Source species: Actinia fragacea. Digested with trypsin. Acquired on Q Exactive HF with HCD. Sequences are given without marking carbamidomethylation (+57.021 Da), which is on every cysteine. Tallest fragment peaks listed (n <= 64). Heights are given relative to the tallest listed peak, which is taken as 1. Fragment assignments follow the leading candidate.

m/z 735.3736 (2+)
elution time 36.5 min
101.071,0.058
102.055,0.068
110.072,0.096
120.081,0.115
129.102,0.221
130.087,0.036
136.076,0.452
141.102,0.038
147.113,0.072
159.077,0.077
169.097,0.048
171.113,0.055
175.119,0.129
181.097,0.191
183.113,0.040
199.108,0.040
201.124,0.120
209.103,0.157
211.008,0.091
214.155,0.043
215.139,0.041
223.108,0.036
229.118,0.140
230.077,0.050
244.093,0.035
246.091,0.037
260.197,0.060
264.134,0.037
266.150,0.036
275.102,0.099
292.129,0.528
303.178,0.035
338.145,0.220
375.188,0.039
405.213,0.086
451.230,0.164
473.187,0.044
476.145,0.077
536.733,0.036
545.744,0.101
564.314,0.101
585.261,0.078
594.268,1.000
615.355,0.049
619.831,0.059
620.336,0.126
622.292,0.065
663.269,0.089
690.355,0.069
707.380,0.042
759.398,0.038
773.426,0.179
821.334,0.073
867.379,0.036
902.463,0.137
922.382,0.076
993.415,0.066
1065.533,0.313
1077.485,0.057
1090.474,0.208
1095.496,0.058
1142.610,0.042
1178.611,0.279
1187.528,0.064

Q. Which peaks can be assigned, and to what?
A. [(175.119, "y1 +R"), (303.178, "y2 +Q"), (615.355, "y5 +AQI"), (773.426, "y7 +GT"), (902.463, "y8 +E"), (1065.533, "y9 +Y"), (1178.611, "y10 +I"), (292.129, "b2 +YQ"), (405.213, "b3 +I"), (275.102, "b2-NH3"), (264.134, "a2"), (101.071, "immonium Q"), (102.055, "immonium E"), (136.076, "immonium Y")]

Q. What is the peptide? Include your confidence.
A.
1. YQIYEGTAQIQR	confident, 99%

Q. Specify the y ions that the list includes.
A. y1, y2, y5, y7, y8, y9 and y10.